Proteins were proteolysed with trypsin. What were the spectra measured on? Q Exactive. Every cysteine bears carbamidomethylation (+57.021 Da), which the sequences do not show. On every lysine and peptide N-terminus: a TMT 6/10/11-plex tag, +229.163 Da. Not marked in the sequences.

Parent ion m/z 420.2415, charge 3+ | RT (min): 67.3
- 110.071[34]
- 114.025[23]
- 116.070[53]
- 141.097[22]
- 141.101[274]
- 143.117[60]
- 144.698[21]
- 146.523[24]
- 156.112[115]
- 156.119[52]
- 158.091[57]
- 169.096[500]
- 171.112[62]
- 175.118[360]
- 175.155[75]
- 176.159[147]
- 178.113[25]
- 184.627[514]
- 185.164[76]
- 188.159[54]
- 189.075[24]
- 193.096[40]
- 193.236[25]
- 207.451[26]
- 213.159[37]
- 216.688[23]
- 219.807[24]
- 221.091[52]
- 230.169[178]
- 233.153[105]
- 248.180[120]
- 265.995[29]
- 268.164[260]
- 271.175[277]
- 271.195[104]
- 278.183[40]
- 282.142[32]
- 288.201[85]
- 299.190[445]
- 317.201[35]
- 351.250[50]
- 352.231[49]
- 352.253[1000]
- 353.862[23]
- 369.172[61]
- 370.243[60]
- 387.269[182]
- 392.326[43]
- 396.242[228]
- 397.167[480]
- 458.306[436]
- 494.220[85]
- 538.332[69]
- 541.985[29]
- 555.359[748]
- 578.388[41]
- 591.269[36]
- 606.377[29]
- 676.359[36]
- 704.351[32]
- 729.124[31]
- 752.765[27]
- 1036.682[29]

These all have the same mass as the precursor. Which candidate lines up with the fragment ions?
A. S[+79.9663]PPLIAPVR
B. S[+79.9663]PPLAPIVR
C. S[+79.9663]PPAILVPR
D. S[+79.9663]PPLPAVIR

(D)
How many b and y ions match? 7 for A, 8 for B, 4 for C and 10 for D.

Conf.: near certain
Ion assignments: y1 at 175.118, y2 at 288.201, y3 at 387.269, y4 at 458.306, y5 at 555.359, y5++ at 278.183, b1 at 397.167, b2 at 494.220, b3 at 591.269, b4 at 704.351, y1-NH3 at 158.091, y2-NH3 at 271.175, y3-NH3 at 370.243, y5-NH3 at 538.332, b2-H3PO4 at 396.242, b4-H3PO4 at 606.377, a1 at 369.172, a4 at 676.359, int(PAV) at 268.164, whole tag at 230.169